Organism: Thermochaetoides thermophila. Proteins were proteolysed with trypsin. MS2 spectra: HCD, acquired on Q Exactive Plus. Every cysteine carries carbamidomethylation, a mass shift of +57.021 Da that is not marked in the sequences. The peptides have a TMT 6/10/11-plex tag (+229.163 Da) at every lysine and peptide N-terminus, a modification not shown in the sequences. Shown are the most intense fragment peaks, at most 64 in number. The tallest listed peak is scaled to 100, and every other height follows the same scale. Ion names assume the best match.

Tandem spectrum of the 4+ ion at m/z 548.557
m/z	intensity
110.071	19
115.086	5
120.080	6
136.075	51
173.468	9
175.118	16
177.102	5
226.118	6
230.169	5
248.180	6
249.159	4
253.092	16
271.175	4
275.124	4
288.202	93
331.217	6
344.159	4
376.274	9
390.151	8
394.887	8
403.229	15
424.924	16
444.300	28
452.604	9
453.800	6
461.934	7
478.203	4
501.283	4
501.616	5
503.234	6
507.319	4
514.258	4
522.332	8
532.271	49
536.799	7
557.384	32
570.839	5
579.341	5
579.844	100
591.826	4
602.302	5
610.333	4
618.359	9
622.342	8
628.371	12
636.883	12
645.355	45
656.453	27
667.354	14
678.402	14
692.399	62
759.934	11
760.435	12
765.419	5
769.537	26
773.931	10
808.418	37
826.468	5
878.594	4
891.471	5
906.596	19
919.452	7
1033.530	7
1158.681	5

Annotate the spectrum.
y1 +R	175.118
y2 +I	288.202
y3 +D	403.229
y4 +E	532.271
y5 +L	645.355
y6 +Y	808.418
y8 +PQ	1033.530
b1 +T	331.217
b2 +L	444.300
b3 +I	557.384
b4 +V	656.453
b5 +I	769.537
b6 +H	906.596
b6++	453.800
b7++ +H	522.332
b8 +D	1158.681
b8++	579.844
b9++ +P	628.371
b10++ +Q	692.399
b10+++	461.934
b11++ +Y	773.931
y2-NH3	271.175
y4-H2O	514.258
y7-NH3	919.452
b8-H2O++	570.839
b11-NH3++	765.419
int PQ	226.118
int HD	253.092
int HH	275.124
int HHD	390.151
int HDPQ	478.203
int IHHD	503.234
immonium H	110.071
immonium Y	136.075
cleaved tag	230.169

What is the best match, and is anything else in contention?
TLIVIHHDPQYLEDIR
Confidence: 99%